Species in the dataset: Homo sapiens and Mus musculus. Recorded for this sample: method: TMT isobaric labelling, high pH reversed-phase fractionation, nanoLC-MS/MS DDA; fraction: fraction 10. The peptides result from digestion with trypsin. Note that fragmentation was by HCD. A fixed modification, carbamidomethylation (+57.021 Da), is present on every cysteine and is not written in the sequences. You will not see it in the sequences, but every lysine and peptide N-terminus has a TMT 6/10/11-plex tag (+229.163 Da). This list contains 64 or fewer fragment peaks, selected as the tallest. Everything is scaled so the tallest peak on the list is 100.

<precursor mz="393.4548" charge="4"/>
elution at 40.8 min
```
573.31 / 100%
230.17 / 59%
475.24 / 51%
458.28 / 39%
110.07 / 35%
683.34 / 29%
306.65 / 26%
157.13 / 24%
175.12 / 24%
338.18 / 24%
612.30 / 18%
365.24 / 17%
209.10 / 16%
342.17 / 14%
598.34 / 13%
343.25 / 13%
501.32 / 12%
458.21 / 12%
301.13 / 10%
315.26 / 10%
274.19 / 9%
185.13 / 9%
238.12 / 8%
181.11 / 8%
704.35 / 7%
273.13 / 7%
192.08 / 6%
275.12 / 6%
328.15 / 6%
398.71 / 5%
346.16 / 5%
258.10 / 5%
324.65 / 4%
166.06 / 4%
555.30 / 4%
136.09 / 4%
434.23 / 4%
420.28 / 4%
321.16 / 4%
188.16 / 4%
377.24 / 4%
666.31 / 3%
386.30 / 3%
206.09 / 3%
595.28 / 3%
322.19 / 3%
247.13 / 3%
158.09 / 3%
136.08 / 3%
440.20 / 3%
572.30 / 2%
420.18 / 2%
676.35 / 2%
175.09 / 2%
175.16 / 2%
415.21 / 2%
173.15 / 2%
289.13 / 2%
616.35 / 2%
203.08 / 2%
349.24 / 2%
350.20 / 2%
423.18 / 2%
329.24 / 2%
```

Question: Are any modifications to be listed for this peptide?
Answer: No modification to report.

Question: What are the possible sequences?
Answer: {"LDDMAIAHHYR": "99%"}

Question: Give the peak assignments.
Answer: [(110.07, "immonium H"), (136.08, "immonium Y"), (157.13, "internal AI-28"), (158.09, "y1-17"), (175.09, "internal MA-28"), (175.12, "y1"), (181.11, "internal AH-28"), (185.13, "internal AI"), (203.08, "internal MA"), (209.10, "internal AH"), (230.17, "tag ion"), (238.12, "y3(2+)"), (247.13, "internal HH-28"), (273.13, "internal HY-28"), (275.12, "internal HH"), (301.13, "internal HY"), (306.65, "y4(2+)"), (315.26, "a1"), (321.16, "y2-17"), (322.19, "internal IAH"), (338.18, "y2"), (342.17, "y5(2+)"), (343.25, "b1"), (346.16, "internal AHH"), (398.71, "y6(2+)"), (434.23, "y7(2+)"), (458.21, "y3-17"), (458.28, "b2"), (475.24, "y3"), (555.30, "b3-18"), (573.31, "b3"), (595.28, "y4-17"), (612.30, "y4"), (666.31, "y5-17"), (683.34, "y5"), (704.35, "b4")]

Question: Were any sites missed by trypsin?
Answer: It has none.

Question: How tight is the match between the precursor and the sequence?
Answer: Taking 393.4554 as the calculated m/z, the error equals -1.5 ppm.

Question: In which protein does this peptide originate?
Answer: Protein CBFA2T1 (RUNX1T1, Q06455, Homo sapiens), residues 302 to 312; number of other genes with the same peptide: 1.

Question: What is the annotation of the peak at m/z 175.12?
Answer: The signal at m/z 175.12 corresponds to y1, namely the last residue (R), charge 1+.